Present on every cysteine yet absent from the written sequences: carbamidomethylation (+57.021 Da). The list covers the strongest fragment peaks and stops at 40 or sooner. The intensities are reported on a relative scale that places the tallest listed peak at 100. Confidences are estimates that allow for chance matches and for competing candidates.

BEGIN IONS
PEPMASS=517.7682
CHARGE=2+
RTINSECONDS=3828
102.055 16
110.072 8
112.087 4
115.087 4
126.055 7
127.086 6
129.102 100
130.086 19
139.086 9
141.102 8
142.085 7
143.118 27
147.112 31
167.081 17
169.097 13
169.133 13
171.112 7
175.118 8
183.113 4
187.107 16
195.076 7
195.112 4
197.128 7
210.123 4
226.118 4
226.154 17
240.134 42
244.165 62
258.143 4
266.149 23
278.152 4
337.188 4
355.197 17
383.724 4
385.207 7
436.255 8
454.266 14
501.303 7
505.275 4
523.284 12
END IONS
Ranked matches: {"GLS(ph)PVKEPK": 0.99}
Monoisotopic mass: 1033.5209 Da | Precursor mass error: +0.9 ppm | Share of listed intensity explained: 65% | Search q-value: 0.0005 | Protein match: Nuclear protein MDM1 (MDM1, Q8TC05) | Neutral mass: 1033.522 Da | Stretches of unproven order: G1-L2, S3-V5, K6-E7
Peak labels: {"E immonium": 102.055, "y1-H2O": 129.102, "y1-NH3": 130.086, "a2": 143.118, "y1": 147.112, "b2": 171.112, "y2-H2O": 226.154, "b3-H3PO4": 240.134, "y2": 244.165, "b4-H3PO4": 337.188, "y3-H2O": 355.197, "y7-H3PO4++": 383.724, "b5-H3PO4": 436.255, "PVKE internal": 454.266, "y4": 501.303}

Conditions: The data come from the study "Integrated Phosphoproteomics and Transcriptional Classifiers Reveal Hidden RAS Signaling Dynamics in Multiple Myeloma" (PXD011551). organism=Homo sapiens. The sample: health: multiple myeloma; strain: MM.1S; extract: phosphopeptide enrichment (Fe3+-IMAC). The protease here was trypsin. Recorded with HCD fragmentation (instrument: Q Exactive Plus).